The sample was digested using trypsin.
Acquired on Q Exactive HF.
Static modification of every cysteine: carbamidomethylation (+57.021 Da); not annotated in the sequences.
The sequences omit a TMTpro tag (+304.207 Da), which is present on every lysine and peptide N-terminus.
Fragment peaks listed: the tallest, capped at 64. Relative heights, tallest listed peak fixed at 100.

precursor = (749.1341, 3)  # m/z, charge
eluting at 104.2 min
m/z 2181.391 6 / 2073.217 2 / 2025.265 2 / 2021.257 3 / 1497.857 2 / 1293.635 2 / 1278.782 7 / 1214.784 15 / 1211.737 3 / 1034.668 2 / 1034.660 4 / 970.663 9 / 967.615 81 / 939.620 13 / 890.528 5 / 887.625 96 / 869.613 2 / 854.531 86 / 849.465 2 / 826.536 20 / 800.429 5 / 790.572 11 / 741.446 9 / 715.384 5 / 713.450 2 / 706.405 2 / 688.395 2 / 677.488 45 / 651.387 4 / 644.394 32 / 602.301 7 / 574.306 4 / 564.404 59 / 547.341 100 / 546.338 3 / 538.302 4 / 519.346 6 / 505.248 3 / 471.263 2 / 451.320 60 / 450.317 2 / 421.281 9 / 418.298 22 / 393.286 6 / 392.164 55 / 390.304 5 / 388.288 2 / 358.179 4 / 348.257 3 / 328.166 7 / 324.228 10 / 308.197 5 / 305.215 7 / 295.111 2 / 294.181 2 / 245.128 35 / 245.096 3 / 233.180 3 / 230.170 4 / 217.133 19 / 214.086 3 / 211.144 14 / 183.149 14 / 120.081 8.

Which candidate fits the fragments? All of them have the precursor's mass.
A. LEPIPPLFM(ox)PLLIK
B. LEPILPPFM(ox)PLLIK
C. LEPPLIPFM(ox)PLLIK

LEPPLIPFM(ox)PLLIK, listed as C.

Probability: 99%
Matched peaks:
* 451.320 = y1
* 564.404 = y2
* 677.488 = y3
* 790.572 = y4
* 887.625 = y5
* 1034.660 = y6
* 1278.782 = y8
* 418.298 = b1
* 547.341 = b2
* 644.394 = b3
* 741.446 = b4
* 854.531 = b5
* 967.615 = b6
* 1211.737 = b8
* 970.663 = y6-64
* 1214.784 = y8-64
* 390.304 = a1
* 519.346 = a2
* 713.450 = a4
* 826.536 = a5
* 939.620 = a6
* 183.149 = internal-PL-28
* 211.144 = internal-PL
* 217.133 = internal-PF-28
* 245.096 = internal-M(ox)P
* 245.128 = internal-PF
* 295.111 = internal-FM(ox)
* 308.197 = internal-PPL
* 324.228 = internal-PLI
* 358.179 = internal-M(ox)PL
* 392.164 = internal-PFM(ox)
* 421.281 = internal-PPLI
* 471.263 = internal-M(ox)PLL
* 505.248 = internal-IPFM(ox)
* 602.301 = internal-PFM(ox)PL
* 715.384 = internal-PLIPFM(ox)
* 120.081 = imm. F
* 305.215 = tag ion